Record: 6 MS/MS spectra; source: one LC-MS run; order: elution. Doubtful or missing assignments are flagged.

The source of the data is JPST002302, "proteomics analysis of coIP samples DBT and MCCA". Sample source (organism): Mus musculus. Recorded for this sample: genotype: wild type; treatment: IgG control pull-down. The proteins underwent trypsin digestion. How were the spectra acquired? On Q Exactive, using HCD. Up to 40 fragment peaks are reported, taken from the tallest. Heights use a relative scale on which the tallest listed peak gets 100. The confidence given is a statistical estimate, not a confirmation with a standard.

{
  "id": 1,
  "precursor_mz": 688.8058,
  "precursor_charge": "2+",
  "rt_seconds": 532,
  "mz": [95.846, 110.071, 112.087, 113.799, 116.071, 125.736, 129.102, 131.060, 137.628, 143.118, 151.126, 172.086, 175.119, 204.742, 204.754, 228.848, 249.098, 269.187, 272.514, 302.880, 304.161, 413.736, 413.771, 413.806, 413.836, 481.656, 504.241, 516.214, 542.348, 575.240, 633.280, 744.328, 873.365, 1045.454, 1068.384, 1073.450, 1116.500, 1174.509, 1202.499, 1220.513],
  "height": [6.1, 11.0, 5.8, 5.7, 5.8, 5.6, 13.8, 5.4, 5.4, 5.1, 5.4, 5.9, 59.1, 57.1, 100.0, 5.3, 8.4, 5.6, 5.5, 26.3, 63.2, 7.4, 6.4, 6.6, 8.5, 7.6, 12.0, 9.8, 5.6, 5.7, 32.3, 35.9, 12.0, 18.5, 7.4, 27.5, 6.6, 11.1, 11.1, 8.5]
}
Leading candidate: VQHELDEAEER plus a sodium ion in place of a proton (+21.982 Da), site not determined - 90%
Matched peaks:
- 175.12: y1
- 304.16: y2
- 504.24: y4
- 633.28: y5
- 575.24: y9^2
- 516.21: b4
- 744.33: b6
- 873.37: b7
- 1073.45: b9
- 1202.50: b10
- 1045.45: a9
- 110.07: immonium H
- 112.09: immonium R-NH3

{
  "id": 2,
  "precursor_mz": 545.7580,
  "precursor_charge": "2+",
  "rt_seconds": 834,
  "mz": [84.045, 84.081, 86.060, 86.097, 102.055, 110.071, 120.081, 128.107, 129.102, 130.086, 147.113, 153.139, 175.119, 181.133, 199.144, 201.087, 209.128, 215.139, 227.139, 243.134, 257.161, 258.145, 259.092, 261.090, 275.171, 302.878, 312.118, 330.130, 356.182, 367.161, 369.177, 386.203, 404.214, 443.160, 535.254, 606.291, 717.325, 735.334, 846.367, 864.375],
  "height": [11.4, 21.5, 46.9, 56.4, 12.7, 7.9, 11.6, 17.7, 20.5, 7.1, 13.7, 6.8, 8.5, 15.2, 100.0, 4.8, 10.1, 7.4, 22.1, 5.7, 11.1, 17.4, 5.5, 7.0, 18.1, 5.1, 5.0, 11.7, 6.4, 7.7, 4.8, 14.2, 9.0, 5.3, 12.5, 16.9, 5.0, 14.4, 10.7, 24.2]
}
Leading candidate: (+42.01)-ALEEAMEQK - 85% or anything else - 15%
Matched peaks:
- 147.11: y1
- 275.17: y2
- 404.21: y3
- 535.25: y4
- 606.29: y5
- 735.33: y6
- 864.38: y7
- 227.14: b2
- 356.18: b3
- 129.10: y1-H2O
- 130.09: y1-NH3
- 257.16: y2-H2O
- 258.15: y2-NH3
- 386.20: y3-H2O
- 717.33: y6-H2O
- 846.37: y7-H2O
- 209.13: b2-H2O
- 86.06: a1
- 199.14: a2
- 201.09: int. EA
- 215.14: int. LE-CO
- 243.13: int. LE
- 259.09: int. EE
- 261.09: int. ME
- 312.12: int. EEA-H2O
- 330.13: int. EEA
- 84.05: immonium E-H2O
- 84.08: immonium K-NH3
- 86.10: immonium L/I
- 102.06: immonium E

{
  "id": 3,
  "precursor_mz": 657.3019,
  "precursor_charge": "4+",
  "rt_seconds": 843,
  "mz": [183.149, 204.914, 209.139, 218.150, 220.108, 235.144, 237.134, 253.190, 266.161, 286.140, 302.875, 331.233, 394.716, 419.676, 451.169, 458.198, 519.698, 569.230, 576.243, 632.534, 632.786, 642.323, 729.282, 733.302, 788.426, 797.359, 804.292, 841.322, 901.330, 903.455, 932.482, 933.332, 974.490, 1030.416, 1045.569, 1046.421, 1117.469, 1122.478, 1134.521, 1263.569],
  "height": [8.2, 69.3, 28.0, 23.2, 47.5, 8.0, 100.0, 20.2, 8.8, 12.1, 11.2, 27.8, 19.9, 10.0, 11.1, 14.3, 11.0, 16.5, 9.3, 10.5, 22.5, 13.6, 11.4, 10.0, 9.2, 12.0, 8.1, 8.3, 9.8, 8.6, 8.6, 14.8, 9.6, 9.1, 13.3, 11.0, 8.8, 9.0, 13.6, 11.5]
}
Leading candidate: VHKEC(+71.04)C(+57.02)HGDLLEC(+57.02)ADDRADLAK - 35% or anything else - 65%
Matched peaks:
- 218.15: y2
- 331.23: y3
- 788.43: y7
- 394.72: y7^2
- 903.46: y8
- 974.49: y9
- 1134.52: y10
- 1263.57: y11
- 797.36: y20^3
- 632.53: y21^4
- 237.13: b2
- 569.23: b9^2
- 1122.48: y19-H2O^2
- 209.14: a2
- 266.16: int. HK
- 286.14: int. GDL
- 458.20: int. ADDR
- 632.79: y21^4 13C

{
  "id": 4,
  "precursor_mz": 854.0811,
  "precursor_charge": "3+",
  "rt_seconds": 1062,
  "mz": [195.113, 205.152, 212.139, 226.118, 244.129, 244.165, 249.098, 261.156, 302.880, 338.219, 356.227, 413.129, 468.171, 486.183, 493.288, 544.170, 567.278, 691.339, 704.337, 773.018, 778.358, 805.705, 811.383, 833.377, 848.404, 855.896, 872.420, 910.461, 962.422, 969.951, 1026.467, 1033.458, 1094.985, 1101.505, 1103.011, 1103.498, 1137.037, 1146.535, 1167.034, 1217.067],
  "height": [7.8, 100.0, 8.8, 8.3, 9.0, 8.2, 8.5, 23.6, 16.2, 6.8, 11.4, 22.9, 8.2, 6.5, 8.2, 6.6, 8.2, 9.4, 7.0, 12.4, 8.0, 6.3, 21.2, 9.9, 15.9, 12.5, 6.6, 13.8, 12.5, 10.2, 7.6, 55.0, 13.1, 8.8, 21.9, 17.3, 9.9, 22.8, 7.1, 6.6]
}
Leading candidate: KVQHELDEAEERADIAESQVNK with a sodium ion in place of a proton (+21.982 Da); the site is not settled - 40% or anything else - 60%
Matched peaks:
- 261.16: y2
- 910.46: y8
- 691.34: y12^2
- 855.90: y15^2
- 969.95: y17^2
- 1103.01: y19^2
- 1167.03: y20^2
- 778.36: y20^3
- 811.38: y21^3
- 356.23: b3
- 493.29: b4
- 244.13: y2-NH3
- 338.22: b3-H2O
- 848.40: prec-NH3^3

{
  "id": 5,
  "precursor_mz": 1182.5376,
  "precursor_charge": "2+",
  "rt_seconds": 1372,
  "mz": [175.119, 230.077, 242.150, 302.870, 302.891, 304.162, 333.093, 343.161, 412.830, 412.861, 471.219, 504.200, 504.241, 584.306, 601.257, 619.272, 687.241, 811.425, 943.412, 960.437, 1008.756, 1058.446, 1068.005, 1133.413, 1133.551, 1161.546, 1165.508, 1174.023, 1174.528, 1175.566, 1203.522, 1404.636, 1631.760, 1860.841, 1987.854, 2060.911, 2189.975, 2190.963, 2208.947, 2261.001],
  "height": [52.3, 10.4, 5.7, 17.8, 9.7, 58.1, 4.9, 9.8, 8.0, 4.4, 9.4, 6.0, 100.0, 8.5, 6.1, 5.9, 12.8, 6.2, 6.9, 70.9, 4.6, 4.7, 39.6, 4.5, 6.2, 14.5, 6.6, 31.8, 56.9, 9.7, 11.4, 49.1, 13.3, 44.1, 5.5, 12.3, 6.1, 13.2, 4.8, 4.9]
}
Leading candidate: NDLQLQVQAEQDNLNDAEER, carrying a sodium ion in place of a proton (+21.982 Da) at an undetermined site - 90%
Matched peaks:
- 175.12: y1
- 304.16: y2
- 504.24: y4
- 619.27: y5
- 960.44: y8
- 1203.52: y10
- 1068.01: y18^2
- 230.08: b2
- 343.16: b3
- 471.22: b4
- 584.31: b5
- 811.43: b7
- 1161.55: b10
- 1404.64: b12
- 1631.76: b14
- 1860.84: b16
- 2060.91: b18
- 601.26: y5-H2O
- 943.41: y8-NH3
- 1058.45: y9-NH3
- 1133.55: a10
- 1174.02: prec-NH3^2
- 242.15: int. LQ
- 1174.53: prec-NH3^2 13C

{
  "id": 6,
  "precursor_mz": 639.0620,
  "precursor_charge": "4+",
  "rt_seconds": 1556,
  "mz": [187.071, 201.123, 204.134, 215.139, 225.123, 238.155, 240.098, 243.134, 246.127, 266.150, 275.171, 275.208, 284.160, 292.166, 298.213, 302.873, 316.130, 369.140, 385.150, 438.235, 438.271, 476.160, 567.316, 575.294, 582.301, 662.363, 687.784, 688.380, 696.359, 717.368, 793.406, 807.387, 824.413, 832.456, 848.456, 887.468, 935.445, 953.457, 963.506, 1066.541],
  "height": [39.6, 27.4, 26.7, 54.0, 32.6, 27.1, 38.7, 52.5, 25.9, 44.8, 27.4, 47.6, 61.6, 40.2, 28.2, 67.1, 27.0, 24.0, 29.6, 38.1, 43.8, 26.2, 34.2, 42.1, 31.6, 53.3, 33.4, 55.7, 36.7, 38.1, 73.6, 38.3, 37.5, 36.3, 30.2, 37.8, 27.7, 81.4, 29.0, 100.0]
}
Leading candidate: (+42.01)-LQQFFNHHM(+15.99)FVLEQEEYKK - 80% or anything else - 20%
Matched peaks:
- 275.21: y2
- 438.27: y3
- 567.32: y4
- 696.36: y5
- 824.41: y6
- 953.46: y7
- 1066.54: y8
- 438.24: y10^3
- 284.16: b2
- 807.39: y6-NH3
- 935.45: y7-H2O
- 266.15: b2-H2O